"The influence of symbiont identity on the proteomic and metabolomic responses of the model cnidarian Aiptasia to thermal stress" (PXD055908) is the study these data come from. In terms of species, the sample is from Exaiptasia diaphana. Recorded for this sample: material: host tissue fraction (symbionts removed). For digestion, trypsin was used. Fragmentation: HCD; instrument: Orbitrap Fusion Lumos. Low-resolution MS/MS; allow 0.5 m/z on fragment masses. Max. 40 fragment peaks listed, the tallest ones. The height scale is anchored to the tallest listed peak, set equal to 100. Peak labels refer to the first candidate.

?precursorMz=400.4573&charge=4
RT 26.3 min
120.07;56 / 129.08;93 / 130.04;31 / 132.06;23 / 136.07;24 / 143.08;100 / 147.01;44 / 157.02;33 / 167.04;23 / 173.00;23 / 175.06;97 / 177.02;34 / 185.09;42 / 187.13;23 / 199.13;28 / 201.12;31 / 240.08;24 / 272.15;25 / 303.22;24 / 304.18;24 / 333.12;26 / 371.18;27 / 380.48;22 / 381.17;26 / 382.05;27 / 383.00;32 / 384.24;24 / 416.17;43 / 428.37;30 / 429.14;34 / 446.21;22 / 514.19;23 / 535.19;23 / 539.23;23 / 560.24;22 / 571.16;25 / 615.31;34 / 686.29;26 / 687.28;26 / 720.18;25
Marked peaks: 175.06 y1, 303.22 y2, 560.24 y4, 381.17 y6^2, 416.17 y7^2, 333.12 b2, 157.02 y1-H2O, 177.02 a1, 120.07 F immonium
What it could be:
  (cam)-FQHNLAAAEQEKR (0.55)
  FQH(cam)NLAAAEQEKR (0.10)
The doubt is over which residue is modified.
Measured neutral mass: 1597.800 Da